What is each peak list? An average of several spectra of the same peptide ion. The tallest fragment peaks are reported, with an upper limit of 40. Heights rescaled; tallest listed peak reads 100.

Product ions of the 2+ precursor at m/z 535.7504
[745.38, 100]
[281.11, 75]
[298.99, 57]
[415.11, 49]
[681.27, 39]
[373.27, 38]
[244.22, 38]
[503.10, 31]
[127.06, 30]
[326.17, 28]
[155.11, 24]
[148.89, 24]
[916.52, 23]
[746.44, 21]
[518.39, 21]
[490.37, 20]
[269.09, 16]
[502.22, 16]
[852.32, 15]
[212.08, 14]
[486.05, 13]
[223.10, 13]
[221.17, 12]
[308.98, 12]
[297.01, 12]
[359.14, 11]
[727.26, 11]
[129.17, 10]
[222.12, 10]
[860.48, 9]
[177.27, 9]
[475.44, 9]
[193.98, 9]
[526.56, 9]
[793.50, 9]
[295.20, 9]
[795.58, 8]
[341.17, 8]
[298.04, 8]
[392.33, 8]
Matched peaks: 244.22 is y2+ | 745.38 is y6+ | 373.27 is y6++ | 916.52 is y8+ | 155.11 is b2+ | 212.08 is b3+ | 326.17 is b4+ | 129.17 is y1-H2O+ | 681.27 is b7-H2O+ | 127.06 is a2+ | 746.44 is y6+ isotope
Peptide call: GPGNPM[Oxidation]EQPK
Reliability: fairly confident, 90%
Theoretical neutral mass: 1069.4862 Da; Matched intensity: 42%; Stretches of unproven order: G1-P2, P5-Q8, P9-K10

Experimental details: The sample was sourced from Escherichia coli. Ions fragmented via HCD. The fragment scans are low resolution (about ±0.5 m/z).